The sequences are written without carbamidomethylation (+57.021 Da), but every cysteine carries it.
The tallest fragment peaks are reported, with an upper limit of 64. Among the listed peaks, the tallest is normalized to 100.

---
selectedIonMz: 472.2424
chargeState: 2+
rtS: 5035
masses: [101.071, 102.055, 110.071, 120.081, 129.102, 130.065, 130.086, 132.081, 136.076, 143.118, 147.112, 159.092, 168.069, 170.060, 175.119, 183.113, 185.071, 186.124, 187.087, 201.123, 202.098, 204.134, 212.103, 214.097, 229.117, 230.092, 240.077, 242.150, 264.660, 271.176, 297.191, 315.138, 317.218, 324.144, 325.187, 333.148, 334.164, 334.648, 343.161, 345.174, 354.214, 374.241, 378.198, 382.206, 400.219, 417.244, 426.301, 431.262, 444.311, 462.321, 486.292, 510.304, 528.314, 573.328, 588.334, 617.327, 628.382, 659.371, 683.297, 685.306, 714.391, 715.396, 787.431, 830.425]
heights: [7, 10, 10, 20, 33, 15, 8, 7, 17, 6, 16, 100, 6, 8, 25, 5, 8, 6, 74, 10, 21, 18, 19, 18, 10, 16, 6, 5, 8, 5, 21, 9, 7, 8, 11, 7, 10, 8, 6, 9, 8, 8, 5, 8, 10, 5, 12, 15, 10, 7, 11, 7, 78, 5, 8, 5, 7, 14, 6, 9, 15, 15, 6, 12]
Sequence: (+43.01)-WWPGGLGK [0.99]
Modifications: carbamylation on the N-terminus
Formula: C46H62N12O10
Theoretical neutral mass: 942.4712 Da
Bonds covered: 7 of 7
Protein: Peroxisomal acyl-coenzyme A oxidase 1 (ACOX1, Q15067)
Protein's organism: Homo sapiens
Observed mass: 942.470 Da
Fragment ions:
y1-H2O: 129.102
y1-NH3: 130.086
y1: 147.112
immonium W: 159.092
y2-H2O: 186.124
a1: 202.098
y2: 204.134
internal PGG: 212.103
b1: 230.092
y6²⁺: 264.660
y3: 317.218
internal PGGL: 325.187
y4: 374.241
internal PGGLG: 382.206
y5: 431.262
y6: 528.314
y7: 714.391

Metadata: The specimen is from Homo sapiens. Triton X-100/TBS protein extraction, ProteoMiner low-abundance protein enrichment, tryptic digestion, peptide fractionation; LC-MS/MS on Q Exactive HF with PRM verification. The sample: material: liver tissue; method: LC-MS/MS, Q Exactive HF. Peptides were produced with trypsin as the protease. Fragmentation by HCD.